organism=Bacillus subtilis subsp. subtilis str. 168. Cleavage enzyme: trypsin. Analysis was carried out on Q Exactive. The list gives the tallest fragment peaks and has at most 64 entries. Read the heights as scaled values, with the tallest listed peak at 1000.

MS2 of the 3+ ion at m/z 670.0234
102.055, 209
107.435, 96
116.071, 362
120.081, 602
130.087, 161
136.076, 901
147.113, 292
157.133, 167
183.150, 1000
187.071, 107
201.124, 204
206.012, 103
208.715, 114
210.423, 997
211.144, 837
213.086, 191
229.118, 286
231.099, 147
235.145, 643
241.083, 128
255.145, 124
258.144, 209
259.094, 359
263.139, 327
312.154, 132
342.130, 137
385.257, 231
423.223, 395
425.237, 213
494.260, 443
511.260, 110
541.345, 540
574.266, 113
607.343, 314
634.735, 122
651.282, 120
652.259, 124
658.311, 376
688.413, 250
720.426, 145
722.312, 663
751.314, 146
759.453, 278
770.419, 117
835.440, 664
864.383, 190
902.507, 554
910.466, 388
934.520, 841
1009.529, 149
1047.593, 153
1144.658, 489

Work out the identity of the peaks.
147.11 [y_1 +K] | 423.22 [y_3 +FE] | 494.26 [y_4 +A] | 607.34 [y_5 +L] | 720.43 [y_6 +L] | 934.52 [y_8 +VD] | 1047.59 [y_9 +L] | 1144.66 [y_10 +P] | 263.14 [b_2 +YV] | 751.31 [b_6] | 130.09 [y_1-NH3] | 258.14 [y_2-H2O] | 235.15 [a_2] | 183.15 [int(LP-CO)] | 201.12 [int(VE-CO)] | 211.14 [int(LP)] | 213.09 [int(ET-H2O)] | 229.12 [int(VE)] | 231.10 [int(ET)] | 241.08 [int(EE-H2O)] | 259.09 [int(EE)] | 425.24 [int(PLVD)] | 102.06 [immonium E] | 120.08 [immonium F] | 136.08 [immonium Y]

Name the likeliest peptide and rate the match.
{"YVETEELPLVDLLAFEK": "confident"}

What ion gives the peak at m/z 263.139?
m/z: 263.139 | Ion: b_2 | Description: the first 2 residues (YV), charge 1+

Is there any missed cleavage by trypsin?
It has none.

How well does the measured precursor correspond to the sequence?
The deviation from the calculated m/z of 670.0224 is +1.6 ppm.